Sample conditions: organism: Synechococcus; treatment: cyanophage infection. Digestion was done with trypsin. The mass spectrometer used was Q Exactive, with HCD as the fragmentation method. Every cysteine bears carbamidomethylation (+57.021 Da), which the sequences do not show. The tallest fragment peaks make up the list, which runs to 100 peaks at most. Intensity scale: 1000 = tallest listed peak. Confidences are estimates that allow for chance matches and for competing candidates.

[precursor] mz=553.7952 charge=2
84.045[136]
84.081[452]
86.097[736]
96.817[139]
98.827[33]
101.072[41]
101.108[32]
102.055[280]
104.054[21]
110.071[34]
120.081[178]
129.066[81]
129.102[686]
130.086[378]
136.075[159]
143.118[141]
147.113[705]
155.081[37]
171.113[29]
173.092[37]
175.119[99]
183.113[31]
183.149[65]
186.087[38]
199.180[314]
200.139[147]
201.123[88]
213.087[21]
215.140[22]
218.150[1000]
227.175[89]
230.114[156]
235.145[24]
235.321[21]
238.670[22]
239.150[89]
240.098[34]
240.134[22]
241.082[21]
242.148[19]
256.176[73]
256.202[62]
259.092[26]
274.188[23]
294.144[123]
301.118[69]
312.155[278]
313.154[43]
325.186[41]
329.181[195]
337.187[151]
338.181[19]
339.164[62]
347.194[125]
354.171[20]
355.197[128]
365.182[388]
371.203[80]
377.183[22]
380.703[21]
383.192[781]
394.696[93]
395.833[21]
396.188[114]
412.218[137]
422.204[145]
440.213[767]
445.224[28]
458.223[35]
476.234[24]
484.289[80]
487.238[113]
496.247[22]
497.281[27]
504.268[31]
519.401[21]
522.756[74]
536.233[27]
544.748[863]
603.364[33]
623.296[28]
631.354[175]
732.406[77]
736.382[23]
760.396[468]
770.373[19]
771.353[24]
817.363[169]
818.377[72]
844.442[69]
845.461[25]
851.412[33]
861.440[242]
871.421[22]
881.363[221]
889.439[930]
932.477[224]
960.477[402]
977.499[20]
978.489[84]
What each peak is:
84.05 → Imm-E-H2O
84.08 → Imm-K-NH3
86.10 → Imm-L/I
101.11 → Imm-K
102.06 → Imm-E
120.08 → Imm-F
129.10 → y1-H2O
130.09 → y1-NH3
147.11 → y1
200.14 → y2-H2O
201.12 → y2-NH3
218.15 → y2
239.15 → b2-NH3
241.08 → internal EE-H2O
256.18 → b2
259.09 → internal EE
312.16 → y5++
329.18 → y3-H2O
347.19 → y3
371.20 → b3
380.70 → b6++
445.22 → b7++
458.22 → y4-H2O
476.23 → y4
484.29 → b4
603.36 → a5
623.30 → y5
631.35 → b5
732.41 → a6
736.38 → y6
760.40 → b6
851.41 → y7
861.44 → a7
871.42 → b7-H2O
889.44 → b7
932.48 → a8
960.48 → b8
Assignment: VRDLFEEAK, confident
Theoretical neutral mass: 1105.5768 Da
Mass error: -0.8 ppm
Explained intensity: 56%
Cleavages seen: 7 of 8
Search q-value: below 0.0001
Neutral mass: 1105.576 Da
Residues the ladder does not order: V1-R2